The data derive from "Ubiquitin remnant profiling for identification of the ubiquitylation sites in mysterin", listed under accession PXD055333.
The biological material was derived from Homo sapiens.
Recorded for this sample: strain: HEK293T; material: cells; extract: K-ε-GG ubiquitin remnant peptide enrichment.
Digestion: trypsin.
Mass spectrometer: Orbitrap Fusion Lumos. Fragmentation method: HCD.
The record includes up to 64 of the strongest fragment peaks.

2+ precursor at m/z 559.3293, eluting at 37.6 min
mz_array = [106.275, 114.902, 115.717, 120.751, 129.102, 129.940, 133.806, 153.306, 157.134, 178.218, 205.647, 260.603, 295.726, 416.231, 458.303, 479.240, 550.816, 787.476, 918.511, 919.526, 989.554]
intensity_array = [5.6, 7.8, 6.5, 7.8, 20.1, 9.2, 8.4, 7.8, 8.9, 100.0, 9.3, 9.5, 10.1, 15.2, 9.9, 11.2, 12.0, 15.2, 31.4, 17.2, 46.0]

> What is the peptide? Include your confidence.
#1 KAMSK(gg)LGLR | 99%

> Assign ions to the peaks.
458.30 -> y_4, 787.48 -> y_6, 918.51 -> y_7, 989.55 -> y_8, 550.82 -> prec-NH3^2

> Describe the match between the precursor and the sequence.
Calculated m/z 559.3292 implies an error of +0.3 ppm.

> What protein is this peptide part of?
Nascent polypeptide-associated complex subunit alpha (NACA, Q13765), residues 78 to 86 (not unique: other genes encoding it, 1).

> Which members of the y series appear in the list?
y4, y6, y7 and y8.